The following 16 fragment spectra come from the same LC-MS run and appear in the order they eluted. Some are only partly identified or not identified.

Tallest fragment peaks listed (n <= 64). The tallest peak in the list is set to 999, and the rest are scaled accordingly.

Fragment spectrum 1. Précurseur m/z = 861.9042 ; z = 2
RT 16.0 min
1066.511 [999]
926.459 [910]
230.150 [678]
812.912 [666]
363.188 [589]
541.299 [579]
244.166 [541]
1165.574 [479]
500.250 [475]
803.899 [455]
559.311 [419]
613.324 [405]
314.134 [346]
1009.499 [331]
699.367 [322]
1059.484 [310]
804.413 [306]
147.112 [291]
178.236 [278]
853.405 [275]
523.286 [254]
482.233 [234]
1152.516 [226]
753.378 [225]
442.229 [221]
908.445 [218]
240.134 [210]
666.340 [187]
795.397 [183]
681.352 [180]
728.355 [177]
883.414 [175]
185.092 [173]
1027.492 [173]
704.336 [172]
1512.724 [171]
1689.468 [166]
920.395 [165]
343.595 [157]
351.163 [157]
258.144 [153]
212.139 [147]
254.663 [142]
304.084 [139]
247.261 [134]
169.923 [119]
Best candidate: ETTKVGT(ph)PTDIHSEK
Confidence: very high
Also possible: n/a
Labelled peaks: y1 (147.112) | y3 (363.188) | y4 (500.250) | y5 (613.324) | y6 (728.355) | y8 (926.459) | b5 (559.311) | y2-18 (258.144) | y4-18 (482.233) | y8-18 (908.445) | y9-98 (1009.499) | y10-98 (1066.511) | y11-98 (1165.574) | b3-18 (314.134) | b4-18 (442.229) | b5-18 (541.299) | b7-98 (699.367) | parent-98^2 (812.912) | int TK-18 (212.139) | int TK (230.150)

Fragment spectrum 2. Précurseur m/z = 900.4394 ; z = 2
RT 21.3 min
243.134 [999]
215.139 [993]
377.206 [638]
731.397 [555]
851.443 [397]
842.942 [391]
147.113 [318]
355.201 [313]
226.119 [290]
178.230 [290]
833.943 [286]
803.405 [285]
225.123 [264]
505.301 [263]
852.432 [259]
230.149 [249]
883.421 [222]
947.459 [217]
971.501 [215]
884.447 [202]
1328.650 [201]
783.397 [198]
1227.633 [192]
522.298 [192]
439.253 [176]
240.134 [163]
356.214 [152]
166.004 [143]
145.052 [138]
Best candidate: ELITTKDTS(ph)PEKTEK
Confidence: moderate
Also possible: n/a
Labelled peaks: y1 (147.113) | y3 (377.206) | y4 (505.301) | y6 (731.397) | b2 (243.134) | b3 (356.214) | b2-18 (225.123) | b4-18 (439.253) | b9-98 (971.501) | a2 (215.139) | parent-98^2 (851.443) | int TK (230.149) | int PEK (355.201)

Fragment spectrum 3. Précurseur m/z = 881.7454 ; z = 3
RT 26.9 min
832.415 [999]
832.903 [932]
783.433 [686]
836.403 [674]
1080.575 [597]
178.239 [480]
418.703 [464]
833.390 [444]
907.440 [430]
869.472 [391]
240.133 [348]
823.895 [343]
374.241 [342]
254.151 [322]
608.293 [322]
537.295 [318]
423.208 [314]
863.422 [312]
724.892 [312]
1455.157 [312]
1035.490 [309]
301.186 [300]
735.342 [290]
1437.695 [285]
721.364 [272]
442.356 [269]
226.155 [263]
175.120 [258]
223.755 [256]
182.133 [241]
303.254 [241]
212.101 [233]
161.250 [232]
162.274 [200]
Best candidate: REHANIDAQSGSQAPNPSTTIS(ph)PGK
Confidence: low
Also possible: REHANIDAQSGSQAPNPS(ph)TTISPGK [very low]; REHANIDAQSGSQAPNPSTT(ph)ISPGK [very low]; REHANIDAQSGSQAPNPST(ph)TISPGK [very low]
The site of the modification is ambiguous.
Labelled peaks (first sequence): y3 (301.186) | b3 (423.208) | b5 (608.293) | b6 (721.364) | b7 (836.403) | b7^2 (418.703) | b8 (907.440) | b9 (1035.490) | y9-98 (869.472) | y11-98 (1080.575)

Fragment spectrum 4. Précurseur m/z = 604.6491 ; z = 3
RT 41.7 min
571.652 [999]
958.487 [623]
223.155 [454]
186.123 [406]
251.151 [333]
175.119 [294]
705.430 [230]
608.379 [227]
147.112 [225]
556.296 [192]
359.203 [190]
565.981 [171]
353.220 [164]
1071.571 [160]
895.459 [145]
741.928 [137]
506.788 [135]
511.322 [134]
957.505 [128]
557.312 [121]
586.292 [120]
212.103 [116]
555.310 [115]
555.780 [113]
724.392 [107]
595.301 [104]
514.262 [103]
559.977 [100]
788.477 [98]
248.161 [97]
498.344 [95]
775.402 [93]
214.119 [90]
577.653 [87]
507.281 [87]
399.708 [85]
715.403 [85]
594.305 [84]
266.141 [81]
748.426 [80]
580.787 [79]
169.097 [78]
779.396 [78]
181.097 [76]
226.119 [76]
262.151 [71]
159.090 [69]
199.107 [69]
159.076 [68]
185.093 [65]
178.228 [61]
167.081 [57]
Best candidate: NVGKDPLTTT(ph)PPPPVAK
Confidence: moderate
Also possible: NVGKDPLT(ph)TTPPPPVAK [very low]; NVGKDPLTT(ph)TPPPPVAK [very low]
The site of the modification is ambiguous.
Labelled peaks (first sequence): y1 (147.112) | y5 (511.322) | y6 (608.379) | y7 (705.430) | y7^2 (353.220) | b2 (214.119) | b5 (514.262) | b7 (724.392) | y8-98 (788.477) | a2 (186.123)

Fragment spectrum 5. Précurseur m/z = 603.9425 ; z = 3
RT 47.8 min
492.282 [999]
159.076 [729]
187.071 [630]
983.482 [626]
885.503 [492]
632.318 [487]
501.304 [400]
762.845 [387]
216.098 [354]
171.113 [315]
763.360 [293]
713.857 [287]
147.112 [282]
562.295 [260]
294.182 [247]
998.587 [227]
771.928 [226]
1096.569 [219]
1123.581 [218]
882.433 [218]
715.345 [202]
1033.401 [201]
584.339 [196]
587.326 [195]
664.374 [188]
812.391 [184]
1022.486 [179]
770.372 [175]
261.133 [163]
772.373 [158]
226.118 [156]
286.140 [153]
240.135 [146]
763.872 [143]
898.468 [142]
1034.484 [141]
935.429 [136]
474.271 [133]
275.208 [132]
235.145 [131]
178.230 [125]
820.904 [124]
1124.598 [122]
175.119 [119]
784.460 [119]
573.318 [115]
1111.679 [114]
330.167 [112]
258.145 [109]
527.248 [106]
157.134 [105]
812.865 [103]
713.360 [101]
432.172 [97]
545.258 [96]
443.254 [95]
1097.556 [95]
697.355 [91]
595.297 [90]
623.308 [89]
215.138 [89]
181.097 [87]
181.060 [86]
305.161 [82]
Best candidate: DAVYGT(ph)PQKYDPTFK
Confidence: very high
Also possible: n/a
Labelled peaks: y1 (147.112) | y2 (294.182) | y4 (492.282) | y6 (770.372) | y7 (898.468) | y9 (1123.581) | y9^2 (562.295) | y12^2 (762.845) | b2 (187.071) | b3 (286.140) | y4-18 (474.271) | y11-98^2 (632.318) | y12-98^2 (713.857) | a2 (159.076) | a3 (258.145)

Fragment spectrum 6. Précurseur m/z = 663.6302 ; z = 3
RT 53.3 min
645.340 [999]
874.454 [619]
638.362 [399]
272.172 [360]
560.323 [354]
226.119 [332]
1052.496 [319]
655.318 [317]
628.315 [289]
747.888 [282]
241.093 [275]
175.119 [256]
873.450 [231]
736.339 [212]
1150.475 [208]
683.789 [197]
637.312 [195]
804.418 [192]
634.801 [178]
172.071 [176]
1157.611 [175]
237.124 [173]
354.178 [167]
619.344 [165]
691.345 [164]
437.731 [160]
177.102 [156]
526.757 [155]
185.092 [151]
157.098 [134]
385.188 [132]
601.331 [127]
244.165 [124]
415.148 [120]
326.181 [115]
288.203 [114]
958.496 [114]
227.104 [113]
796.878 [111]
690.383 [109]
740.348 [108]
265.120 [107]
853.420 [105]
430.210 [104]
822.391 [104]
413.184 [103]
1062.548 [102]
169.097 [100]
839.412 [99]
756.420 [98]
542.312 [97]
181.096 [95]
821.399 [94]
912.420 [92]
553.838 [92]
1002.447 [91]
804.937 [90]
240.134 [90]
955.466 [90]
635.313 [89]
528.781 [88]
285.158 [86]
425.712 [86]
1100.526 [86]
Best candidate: QPGFPQPSPSDDPSLS(ph)PR
Confidence: high
Also possible: QPGFPQPSPSDDPS(ph)LSPR [very low]
The site of the modification is ambiguous.
Labelled peaks (first sequence): y1 (175.119) | y2 (272.172) | y6 (736.339) | y10 (1150.475) | b2 (226.119) | b4 (430.210) | b6 (655.318) | b8 (839.412) | y6-98 (638.362) | y10-98 (1052.496) | y10-98^2 (526.757) | b4-17 (413.184) | b6-18 (637.312) | b8-18 (821.399) | int PSDD (415.148)

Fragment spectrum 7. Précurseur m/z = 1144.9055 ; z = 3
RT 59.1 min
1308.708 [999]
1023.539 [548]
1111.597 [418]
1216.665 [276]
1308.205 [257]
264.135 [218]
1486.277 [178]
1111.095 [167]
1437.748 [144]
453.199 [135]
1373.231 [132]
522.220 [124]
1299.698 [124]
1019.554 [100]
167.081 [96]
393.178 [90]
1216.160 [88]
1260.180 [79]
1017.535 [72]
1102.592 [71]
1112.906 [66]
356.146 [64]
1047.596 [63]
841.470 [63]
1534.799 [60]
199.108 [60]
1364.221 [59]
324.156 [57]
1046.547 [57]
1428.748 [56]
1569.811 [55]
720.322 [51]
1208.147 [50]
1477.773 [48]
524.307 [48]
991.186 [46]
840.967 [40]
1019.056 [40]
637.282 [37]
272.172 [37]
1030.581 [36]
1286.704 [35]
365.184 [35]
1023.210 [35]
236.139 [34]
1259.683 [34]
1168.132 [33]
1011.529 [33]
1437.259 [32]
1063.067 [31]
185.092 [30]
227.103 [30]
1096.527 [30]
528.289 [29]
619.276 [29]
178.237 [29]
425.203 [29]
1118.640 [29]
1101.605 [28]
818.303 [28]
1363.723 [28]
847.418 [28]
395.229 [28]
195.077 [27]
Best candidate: TPS(ph)PPEEPSPLPSPTASPNHTLAPASPAPVRPR
Confidence: high
Also possible: n/a
Labelled peaks: y2 (272.172) | y10 (1047.596) | y10^2 (524.307) | y11 (1118.640) | y16^2 (840.967) | y20^2 (1019.056) | y22^2 (1111.095) | y24^2 (1216.160) | y25^2 (1259.683) | y26^2 (1308.205) | y28^2 (1437.259) | y30^3 (1023.210) | b2 (199.108) | b7 (818.303) | y10-17 (1030.581) | y11-17 (1101.605) | y22-17^2 (1102.592) | y26-17^2 (1299.698) | y27-18^2 (1363.723) | y27-17^2 (1364.221) | y28-17^2 (1428.748) | b4-98 (365.184) | b7-98 (720.322) | int PPE (324.156) | int PEE (356.146) | int PSPL (395.229) | int PPEE (453.199) | int PPEEPS (637.282) | y16^2 iso1 (841.470) | y22^2 iso1 (1111.597) | y25^2 iso1 (1260.180)

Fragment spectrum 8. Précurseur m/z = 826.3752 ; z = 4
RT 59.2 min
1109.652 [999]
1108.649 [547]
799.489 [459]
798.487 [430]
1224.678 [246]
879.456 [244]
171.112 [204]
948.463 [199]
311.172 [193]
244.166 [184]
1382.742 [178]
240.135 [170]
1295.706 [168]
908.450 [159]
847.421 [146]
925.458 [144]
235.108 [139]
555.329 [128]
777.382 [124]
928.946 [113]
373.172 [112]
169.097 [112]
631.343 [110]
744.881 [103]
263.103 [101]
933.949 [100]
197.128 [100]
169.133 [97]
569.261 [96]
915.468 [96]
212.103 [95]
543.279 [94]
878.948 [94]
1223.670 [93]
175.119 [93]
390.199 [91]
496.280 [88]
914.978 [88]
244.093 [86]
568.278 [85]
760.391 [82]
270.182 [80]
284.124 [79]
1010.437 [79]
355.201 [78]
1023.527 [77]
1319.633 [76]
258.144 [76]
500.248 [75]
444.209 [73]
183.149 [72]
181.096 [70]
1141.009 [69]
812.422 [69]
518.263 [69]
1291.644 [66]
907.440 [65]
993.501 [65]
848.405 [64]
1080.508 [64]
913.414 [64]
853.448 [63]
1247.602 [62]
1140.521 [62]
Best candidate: QKEEAPLEPSC(cam)S(ph)PGADHAAGEITSEIQNEK
Confidence: moderate
Also possible: QKEEAPLEPS(ph)C(cam)SPGADHAAGEITSEIQNEK [very low]
The site of the modification is ambiguous.
Labelled peaks (first sequence): y3 (390.199) | y4 (518.263) | y5 (631.343) | y6 (760.391) | y7 (847.421) | y8 (948.463) | y11 (1247.602) | y18^2 (933.949) | b8 (925.458) | y2-18 (258.144) | y3-17 (373.172) | y4-18 (500.248) | y16-17^2 (848.405) | y22-98^2 (1140.521) | b2-17 (240.135) | b5-18 (568.278) | b5-17 (569.261) | b8-18 (907.440) | b8-17 (908.450) | int GAD (244.093)
Looks chimeric with: VAVSADPNVPNVIVTR (2+, m/z 825.97): b2 (171.112) | y1 (175.119) | b3 (270.182) | b6 (543.279) | y7 (798.487) | b9 (853.448) | y10 (1108.649) | y11 (1223.670)

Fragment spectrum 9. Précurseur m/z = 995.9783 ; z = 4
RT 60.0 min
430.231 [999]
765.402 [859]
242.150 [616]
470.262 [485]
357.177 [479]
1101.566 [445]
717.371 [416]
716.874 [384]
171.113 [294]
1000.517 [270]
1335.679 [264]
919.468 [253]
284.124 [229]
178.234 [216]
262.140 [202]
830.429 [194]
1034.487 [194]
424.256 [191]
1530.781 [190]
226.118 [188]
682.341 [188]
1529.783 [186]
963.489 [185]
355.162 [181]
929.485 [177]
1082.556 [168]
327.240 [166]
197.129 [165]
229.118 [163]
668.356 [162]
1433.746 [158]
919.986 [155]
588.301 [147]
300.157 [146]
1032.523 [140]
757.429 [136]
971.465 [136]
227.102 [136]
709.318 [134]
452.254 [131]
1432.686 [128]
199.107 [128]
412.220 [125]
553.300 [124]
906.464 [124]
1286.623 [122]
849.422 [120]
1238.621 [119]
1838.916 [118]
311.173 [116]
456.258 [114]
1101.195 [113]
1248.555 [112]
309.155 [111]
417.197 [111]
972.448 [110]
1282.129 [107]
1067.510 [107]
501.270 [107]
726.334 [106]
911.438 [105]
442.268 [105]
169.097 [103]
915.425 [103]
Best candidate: IGALDLTNSSSSSSPTTTTHSPAAS(ph)PPPHTAVLESAPADK
Confidence: very low
Also possible: IGALDLTNSSSSSSPTTTTHS(ph)PAASPPPHTAVLESAPADK [very low]; IGALDLTNSSSSSS(ph)PTTTTHSPAASPPPHTAVLESAPADK [very low]
The site of the modification is ambiguous.
Labelled peaks (first sequence): y2 (262.140) | y4 (430.231) | y5 (501.270) | y6 (588.301) | y8 (830.429) | y9 (929.485) | y10 (1000.517) | y11 (1101.566) | y12 (1238.621) | y13 (1335.679) | y13^2 (668.356) | y14^2 (716.874) | y15 (1529.783) | y15^2 (765.402) | b2 (171.113) | b3 (242.150) | b5 (470.262) | y4-18 (412.220) | y18-17^2 (911.438) | y19-98^2 (919.468) | y26-98^2 (1282.129) | b5-18 (452.254) | a5 (442.268) | parent-98^4 (971.465) | int PA (169.097) | int PT (199.107) | int LD (229.118) | int PAD (284.124) | int ALD (300.157) | int APAD (355.162) | int GALD (357.177) | y14^2 iso1 (717.371) | y15 iso1 (1530.781)

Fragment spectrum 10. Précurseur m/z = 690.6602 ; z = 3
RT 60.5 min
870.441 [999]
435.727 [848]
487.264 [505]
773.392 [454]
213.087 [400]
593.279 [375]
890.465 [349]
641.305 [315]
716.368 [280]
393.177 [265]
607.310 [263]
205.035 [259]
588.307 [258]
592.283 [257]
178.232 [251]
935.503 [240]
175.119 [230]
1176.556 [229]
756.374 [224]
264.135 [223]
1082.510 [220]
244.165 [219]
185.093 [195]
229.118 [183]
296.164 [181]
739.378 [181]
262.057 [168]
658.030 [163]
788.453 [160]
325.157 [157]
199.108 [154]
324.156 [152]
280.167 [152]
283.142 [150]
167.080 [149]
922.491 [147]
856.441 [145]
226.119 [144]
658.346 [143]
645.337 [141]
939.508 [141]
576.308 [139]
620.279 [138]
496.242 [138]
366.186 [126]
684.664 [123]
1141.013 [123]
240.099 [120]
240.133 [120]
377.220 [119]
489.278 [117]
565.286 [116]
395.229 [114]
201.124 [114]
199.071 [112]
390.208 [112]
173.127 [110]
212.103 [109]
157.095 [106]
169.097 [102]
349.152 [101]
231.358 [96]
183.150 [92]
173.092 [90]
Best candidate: ESPLS(ph)PPTVPDPGGATPGSAR
Confidence: low
Also possible: ES(ph)PLSPPTVPDPGGATPGSAR [very low]; ESPLSPPT(ph)VPDPGGATPGSAR [very low]
The site of the modification is ambiguous.
Labelled peaks (first sequence): y1 (175.119) | y4 (390.208) | y5 (487.264) | y6 (588.307) | y8 (716.368) | y9 (773.392) | y10 (870.441) | y10^2 (435.727) | y12 (1082.510) | y9-17 (756.374) | b2-18 (199.071) | b5-98 (496.242) | b9-98 (890.465) | parent-18^3 (684.664) | int PGG (212.103) | int PGGA (283.142) | int PPTV (395.229) | int PPTVPD (607.310)

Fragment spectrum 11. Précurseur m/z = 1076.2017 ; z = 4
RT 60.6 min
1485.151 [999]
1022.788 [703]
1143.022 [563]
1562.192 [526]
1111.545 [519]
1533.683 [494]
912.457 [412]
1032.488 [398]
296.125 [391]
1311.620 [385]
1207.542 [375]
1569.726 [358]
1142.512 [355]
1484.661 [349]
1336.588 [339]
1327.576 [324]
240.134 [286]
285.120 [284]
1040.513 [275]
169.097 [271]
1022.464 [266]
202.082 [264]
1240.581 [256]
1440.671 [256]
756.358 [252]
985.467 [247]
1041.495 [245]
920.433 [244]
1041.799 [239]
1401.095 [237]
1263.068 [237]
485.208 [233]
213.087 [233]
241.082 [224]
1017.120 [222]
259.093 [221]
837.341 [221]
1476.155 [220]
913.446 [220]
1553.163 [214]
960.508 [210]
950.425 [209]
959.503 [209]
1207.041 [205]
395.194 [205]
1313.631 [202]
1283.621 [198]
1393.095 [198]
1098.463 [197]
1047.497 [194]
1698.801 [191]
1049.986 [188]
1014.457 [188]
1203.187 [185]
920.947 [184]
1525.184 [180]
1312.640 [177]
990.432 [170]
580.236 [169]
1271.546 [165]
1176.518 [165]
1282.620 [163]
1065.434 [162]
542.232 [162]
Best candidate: NST(ph)PSEPDSGQGPPAEEEEGEEEAAKEEAEAQGVRDHESL
Confidence: moderate
Also possible: NSTPS(ph)EPDSGQGPPAEEEEGEEEAAKEEAEAQGVRDHESL [very low]; NSTPSEPDS(ph)GQGPPAEEEEGEEEAAKEEAEAQGVRDHESL [very low]
The site of the modification is ambiguous.
Labelled peaks (first sequence): y6 (756.358) | y8 (912.457) | y9 (1040.513) | y10 (1111.545) | y11 (1240.581) | y12 (1311.620) | y13 (1440.671) | y14 (1569.726) | y17^2 (920.433) | y21^2 (1142.512) | y22^2 (1207.041) | y23^2 (1271.546) | y27^2 (1484.661) | y28^3 (1022.464) | b2 (202.082) | y23-17^2 (1263.068) | y24-17^2 (1327.576) | y27-17^2 (1476.155) | y29-17^2 (1553.163) | b3-98 (285.120) | int PPAE (395.194) | y21^2 iso1 (1143.022) | y22^2 iso1 (1207.542) | y27^2 iso1 (1485.151)

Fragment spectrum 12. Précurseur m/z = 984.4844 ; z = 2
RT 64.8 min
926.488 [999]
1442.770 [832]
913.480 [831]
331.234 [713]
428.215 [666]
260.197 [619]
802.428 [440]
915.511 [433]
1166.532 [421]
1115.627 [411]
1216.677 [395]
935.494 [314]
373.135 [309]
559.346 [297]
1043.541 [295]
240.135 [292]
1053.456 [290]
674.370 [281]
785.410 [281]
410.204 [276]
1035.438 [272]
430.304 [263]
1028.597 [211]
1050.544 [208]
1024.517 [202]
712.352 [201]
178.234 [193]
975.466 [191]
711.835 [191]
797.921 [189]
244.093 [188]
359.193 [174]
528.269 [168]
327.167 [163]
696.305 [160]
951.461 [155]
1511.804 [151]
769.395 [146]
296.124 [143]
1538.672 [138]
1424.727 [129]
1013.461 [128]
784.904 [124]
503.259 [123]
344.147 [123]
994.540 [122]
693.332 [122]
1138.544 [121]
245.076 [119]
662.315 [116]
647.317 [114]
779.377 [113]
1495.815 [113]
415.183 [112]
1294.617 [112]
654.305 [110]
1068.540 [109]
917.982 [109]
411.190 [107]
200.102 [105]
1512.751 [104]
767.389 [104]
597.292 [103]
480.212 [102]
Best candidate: KETS(ph)PETSLIQDEVALK
Confidence: very high
Also possible: n/a
Labelled peaks: y2 (260.197) | y3 (331.234) | y4 (430.304) | y5 (559.346) | y6 (674.370) | y7 (802.428) | y8 (915.511) | y9 (1028.597) | y10 (1115.627) | y11 (1216.677) | y13 (1442.770) | b3 (359.193) | b9 (1053.456) | b10 (1166.532) | b13 (1538.672) | y7-17 (785.410) | y14-98 (1511.804) | b2-18 (240.135) | b4-98 (428.215) | b6-98 (654.305) | b9-18 (1035.438) | b10-98 (1068.540) | b12-18^2 (696.305) | a10 (1138.544) | parent-98^2 (935.494) | parent-18^2 (975.466) | int QD (244.093) | int DE (245.076) | int DEV (344.147) | int QDE (373.135) | int PETS (415.183) | int PETSL (528.269)

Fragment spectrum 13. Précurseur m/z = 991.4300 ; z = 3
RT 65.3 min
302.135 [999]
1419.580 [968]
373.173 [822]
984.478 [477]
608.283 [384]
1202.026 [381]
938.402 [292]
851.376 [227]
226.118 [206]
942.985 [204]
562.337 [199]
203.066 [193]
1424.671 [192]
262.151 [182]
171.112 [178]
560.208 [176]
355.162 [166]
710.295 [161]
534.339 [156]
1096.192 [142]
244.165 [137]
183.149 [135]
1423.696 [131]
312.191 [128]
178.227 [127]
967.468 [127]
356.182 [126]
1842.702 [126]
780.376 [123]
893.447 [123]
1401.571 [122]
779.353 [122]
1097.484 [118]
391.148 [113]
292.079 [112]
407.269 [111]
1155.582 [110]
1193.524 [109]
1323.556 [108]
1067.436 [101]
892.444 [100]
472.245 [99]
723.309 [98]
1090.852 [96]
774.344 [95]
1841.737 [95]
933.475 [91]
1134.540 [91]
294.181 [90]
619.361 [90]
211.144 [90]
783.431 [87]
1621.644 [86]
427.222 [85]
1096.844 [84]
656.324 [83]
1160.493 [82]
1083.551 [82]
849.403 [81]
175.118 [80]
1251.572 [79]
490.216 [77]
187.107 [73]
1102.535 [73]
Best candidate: SDVAVPLTLHGYSDPGS(ph)EESGADC(cam)SVSR
Confidence: very high
Also possible: n/a
Labelled peaks: y1 (175.118) | y2 (262.151) | y5 (608.283) | y6 (723.309) | y8 (851.376) | y9 (938.402) | y10 (1067.436) | b2 (203.066) | b3 (302.135) | b4 (373.173) | b5 (472.245) | b8 (783.431) | y14-98 (1419.580) | y14-98^2 (710.295) | y16-98 (1621.644) | y18-98 (1841.737) | y23-98^2 (1202.026) | y24-98^2 (1251.572) | b4-18 (355.162) | int VA (171.112) | int PL-28 (183.149) | int SV (187.107) | int PL (211.144) | int PLT-18 (294.181) | int PLT (312.191) | int PLTLH (562.337)

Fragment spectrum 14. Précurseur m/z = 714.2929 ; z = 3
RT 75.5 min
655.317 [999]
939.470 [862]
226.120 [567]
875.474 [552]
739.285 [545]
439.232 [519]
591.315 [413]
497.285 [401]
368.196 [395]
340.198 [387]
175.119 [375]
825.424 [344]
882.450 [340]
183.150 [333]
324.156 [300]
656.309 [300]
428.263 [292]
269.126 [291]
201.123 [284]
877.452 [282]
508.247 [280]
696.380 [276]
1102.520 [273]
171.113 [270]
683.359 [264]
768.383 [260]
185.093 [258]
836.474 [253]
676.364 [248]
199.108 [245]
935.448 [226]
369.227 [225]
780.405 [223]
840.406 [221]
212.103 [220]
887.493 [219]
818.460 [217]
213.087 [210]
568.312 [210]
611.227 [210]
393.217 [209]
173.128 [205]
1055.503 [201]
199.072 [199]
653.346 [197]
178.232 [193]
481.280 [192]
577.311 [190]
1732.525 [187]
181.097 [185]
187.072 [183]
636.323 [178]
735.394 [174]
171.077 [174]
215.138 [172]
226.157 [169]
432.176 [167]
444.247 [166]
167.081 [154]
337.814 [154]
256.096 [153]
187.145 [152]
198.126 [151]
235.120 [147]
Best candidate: GASS(ph)PDMEPSYGGGLFDM(ox)VK
Confidence: low
Also possible: GASSPDMEPS(ph)YGGGLFDM(ox)VK [very low]; GAS(ph)SPDMEPSYGGGLFDM(ox)VK [very low]; GASSPDMEPSY(ph)GGGLFDM(ox)VK [very low]
The site of the modification is ambiguous.
Labelled peaks (first sequence): y3 (393.217) | y4 (508.247) | y5 (655.317) | y6 (768.383) | y7 (825.424) | y8 (882.450) | y9 (939.470) | y10 (1102.520) | y4-64 (444.247) | y5-64 (591.315) | y9-64 (875.474)

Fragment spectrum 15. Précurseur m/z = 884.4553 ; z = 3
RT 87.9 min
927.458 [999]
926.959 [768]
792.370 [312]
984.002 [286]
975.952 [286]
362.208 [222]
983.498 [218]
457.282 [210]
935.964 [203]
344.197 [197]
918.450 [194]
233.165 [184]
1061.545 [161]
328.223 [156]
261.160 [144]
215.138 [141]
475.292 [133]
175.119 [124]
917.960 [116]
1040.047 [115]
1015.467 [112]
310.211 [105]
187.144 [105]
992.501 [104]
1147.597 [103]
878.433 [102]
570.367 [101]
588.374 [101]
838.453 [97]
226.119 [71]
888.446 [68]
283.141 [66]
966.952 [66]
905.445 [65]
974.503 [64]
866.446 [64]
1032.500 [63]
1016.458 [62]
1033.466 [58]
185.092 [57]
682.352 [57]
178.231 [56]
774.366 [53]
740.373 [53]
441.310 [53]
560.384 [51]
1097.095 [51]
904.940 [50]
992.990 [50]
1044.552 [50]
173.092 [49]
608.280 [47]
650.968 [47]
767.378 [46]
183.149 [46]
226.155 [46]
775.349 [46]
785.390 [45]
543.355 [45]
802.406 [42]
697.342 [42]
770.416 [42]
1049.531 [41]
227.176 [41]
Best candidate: FITLLLPGGAQTAVRPGS(ph)PSTSNMR
Confidence: moderate
Also possible: FITLLLPGGAQT(ph)AVRPGSPSTSNMR [very low]
The site of the modification is ambiguous.
Labelled peaks (first sequence): y1 (175.119) | y5 (608.280) | y7 (792.370) | y19^2 (975.952) | y20^2 (1032.500) | b2 (261.160) | b3 (362.208) | b4 (475.292) | b5 (588.374) | y7-18 (774.366) | y7-17 (775.349) | y10-98 (1015.467) | y19-98^2 (926.959) | y19-18^2 (966.952) | y20-98^2 (983.498) | y21-98^2 (1040.047) | b3-18 (344.197) | b4-18 (457.282) | b5-18 (570.367) | a2 (233.165) | a5 (560.384) | parent-18^3 (878.433) | int TA (173.092) | int PS (185.092) | int IT-28 (187.144) | int IT (215.138) | int LL (227.176) | int PGGA (283.141) | int ITL-18 (310.211) | int ITL (328.223) | int ITLL (441.310) | y19-98^2 iso1 (927.458) | y20-98^2 iso1 (984.002)

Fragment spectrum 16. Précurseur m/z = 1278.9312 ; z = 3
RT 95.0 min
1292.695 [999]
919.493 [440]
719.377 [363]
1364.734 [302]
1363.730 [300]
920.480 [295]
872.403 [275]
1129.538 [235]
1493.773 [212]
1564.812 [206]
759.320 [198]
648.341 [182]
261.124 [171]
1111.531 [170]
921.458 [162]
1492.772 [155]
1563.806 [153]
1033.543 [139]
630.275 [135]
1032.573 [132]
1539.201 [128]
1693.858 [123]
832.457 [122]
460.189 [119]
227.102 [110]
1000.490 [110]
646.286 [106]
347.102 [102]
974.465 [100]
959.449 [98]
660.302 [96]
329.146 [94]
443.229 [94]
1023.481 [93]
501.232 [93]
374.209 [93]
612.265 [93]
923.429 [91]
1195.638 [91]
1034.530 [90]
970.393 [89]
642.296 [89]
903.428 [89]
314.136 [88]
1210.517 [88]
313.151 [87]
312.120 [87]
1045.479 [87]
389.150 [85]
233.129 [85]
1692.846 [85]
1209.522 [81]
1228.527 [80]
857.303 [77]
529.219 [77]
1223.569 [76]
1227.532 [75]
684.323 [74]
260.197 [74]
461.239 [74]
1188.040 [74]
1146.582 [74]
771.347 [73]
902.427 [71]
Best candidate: TSDS(ph)KEEIKEPESFNAAAQEAEAPYISIAC(cam)DLIK
Confidence: low
Also possible: TS(ph)DSKEEIKEPESFNAAAQEAEAPYISIAC(cam)DLIK [very low]; T(ph)SDSKEEIKEPESFNAAAQEAEAPYISIAC(cam)DLIK [very low]
The site of the modification is ambiguous.
Labelled peaks (first sequence): y2 (260.197) | y5 (648.341) | y6 (719.377) | y7 (832.457) | y8 (919.493) | y9 (1032.573) | y10 (1195.638) | y11 (1292.695) | y12 (1363.730) | y13 (1492.772) | y14 (1563.806) | y15 (1692.846) | b7 (857.303) | b8 (970.393) | b10 (1227.532) | b5-98 (501.232) | b6-98 (630.275) | b7-98 (759.320) | b8-98 (872.403) | b9-98 (1000.490) | b10-98 (1129.538) | b10-18 (1209.522) | b17-98^2 (923.429) | int EP (227.102) | int PY-28 (233.129) | int PY (261.124) | int PES (314.136) | int AQE (329.146) | int AC(cam)D (347.102) | int PYI (374.209) | int C(cam)DL (389.150) | int IAC(cam)D (460.189) | int PYIS (461.239) | int PESFNA (646.286) | b10-18 iso1 (1210.517) | b10 iso1 (1228.527) | y12 iso1 (1364.734) | y13 iso1 (1493.773) | y14 iso1 (1564.812) | y15 iso1 (1693.858)

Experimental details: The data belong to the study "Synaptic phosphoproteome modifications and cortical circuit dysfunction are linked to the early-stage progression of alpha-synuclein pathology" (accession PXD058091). Origin (species): Mus musculus. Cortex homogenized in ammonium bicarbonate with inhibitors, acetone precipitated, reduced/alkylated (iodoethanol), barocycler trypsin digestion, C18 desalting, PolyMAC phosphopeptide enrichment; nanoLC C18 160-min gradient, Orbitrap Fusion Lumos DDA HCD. Experimental condition: strain: C57; material: sensorimotor cortex homogenate; treatment: monomeric alpha-synuclein (control); time: 3 months post-injection; extract: phosphopeptide enrichment (PolyMAC). Proteins were digested with trypsin. Mass spectrometer Orbitrap Fusion Lumos, fragmentation HCD.